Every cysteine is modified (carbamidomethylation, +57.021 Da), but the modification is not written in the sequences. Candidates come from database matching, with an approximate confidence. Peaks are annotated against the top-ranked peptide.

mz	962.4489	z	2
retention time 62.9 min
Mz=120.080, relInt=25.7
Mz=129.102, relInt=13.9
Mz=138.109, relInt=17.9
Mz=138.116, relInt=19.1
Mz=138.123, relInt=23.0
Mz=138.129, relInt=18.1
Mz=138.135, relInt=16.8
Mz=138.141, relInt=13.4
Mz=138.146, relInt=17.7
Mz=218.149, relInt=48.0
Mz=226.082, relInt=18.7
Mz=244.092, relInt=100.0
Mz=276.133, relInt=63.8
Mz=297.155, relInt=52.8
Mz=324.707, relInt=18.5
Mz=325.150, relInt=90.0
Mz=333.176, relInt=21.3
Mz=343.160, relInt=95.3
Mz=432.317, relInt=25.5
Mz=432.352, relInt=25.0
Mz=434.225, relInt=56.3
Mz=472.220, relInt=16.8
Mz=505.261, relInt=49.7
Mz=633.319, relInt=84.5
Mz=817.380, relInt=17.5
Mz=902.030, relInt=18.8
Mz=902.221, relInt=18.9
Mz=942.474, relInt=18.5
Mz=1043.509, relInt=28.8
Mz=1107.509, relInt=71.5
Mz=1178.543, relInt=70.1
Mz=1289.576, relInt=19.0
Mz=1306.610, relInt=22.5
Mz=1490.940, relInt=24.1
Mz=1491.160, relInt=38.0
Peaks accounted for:
218.149 → y2
333.176 → y3
434.225 → y4
505.261 → y5
633.319 → y7
1107.509 → y12
1178.543 → y13
1306.610 → y14
244.092 → b2
343.160 → b3
817.380 → b7
129.102 → y1-H2O
1043.509 → y12-CH4SO
1289.576 → y14-NH3
226.082 → b2-H2O
325.150 → b3-H2O
472.220 → b4-H2O
276.133 → FQ internal
120.080 → immonium F
Match: ENVFQQAGGNM(ox)VGAATDAK - secure
Mods: oxidation on M11; Formula: C79H126N24O30S; Cleavages seen: 10 of 18; Measured neutral mass: 1922.883 Da

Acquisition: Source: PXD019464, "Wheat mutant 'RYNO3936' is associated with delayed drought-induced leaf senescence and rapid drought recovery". The sample derives from Triticum aestivum. Leaf TCA/acetone protein extraction, reduction, MMTS alkylation, trypsin digestion, C18 stage-tip cleanup, iTRAQ labelling, LC-MS/MS on Orbitrap Fusion. Recorded for this sample: material: leaf. Protease: trypsin. The data come from Orbitrap Fusion.